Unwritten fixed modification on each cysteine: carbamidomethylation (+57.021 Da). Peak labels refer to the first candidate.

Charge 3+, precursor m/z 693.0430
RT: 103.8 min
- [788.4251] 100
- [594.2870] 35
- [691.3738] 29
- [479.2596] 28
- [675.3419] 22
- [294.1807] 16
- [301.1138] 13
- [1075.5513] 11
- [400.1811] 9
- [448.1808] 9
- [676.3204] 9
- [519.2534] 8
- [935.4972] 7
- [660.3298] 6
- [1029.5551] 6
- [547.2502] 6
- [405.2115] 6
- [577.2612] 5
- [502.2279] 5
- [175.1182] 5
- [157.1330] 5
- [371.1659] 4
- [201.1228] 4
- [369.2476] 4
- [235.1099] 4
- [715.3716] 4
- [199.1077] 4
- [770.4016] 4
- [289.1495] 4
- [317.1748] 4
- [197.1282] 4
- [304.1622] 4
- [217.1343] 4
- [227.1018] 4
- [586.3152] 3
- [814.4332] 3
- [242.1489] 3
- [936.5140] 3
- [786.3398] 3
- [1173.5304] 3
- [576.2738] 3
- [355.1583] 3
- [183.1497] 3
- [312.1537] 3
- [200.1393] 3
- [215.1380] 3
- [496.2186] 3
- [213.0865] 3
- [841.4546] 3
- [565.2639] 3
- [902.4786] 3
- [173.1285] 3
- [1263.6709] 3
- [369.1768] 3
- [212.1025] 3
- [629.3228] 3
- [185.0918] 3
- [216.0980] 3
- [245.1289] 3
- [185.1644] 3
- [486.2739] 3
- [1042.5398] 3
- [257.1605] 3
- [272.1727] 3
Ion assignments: 157.1330 = a2+ | 216.0980 = internal SAG | 242.1489 = internal AGL | 257.1605 = y2-H2O+ | 289.1495 = y5-NH3++ | 294.1807 = internal PPV | 691.3738 = y6+ | 715.3716 = b7+ | 788.4251 = y7+ | 814.4332 = b8+ | 935.4972 = y8+ | 1029.5551 = b11+ | 1263.6709 = y12+
Likeliest peptide: ALMSAQLVSAGLFPPVGYQK
Estimated confidence: highly likely
Modified residues: none; Mass error: -0.3 ppm; Bonds covered: 6 of 19; Measured neutral mass: 2076.107 Da; Order not fixed by the main ion series: A1-L7, S9-G11, P15-K20

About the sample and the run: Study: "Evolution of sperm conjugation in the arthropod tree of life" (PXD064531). Conditions of this sample: organism: Cuerna striata; material: spermatostyles (pooled from several males); extract: SDS-PAGE gel slice, in-gel tryptic digest; fraction: gel slice 4. Proteolytic enzyme: trypsin. Acquired on Orbitrap Fusion Lumos.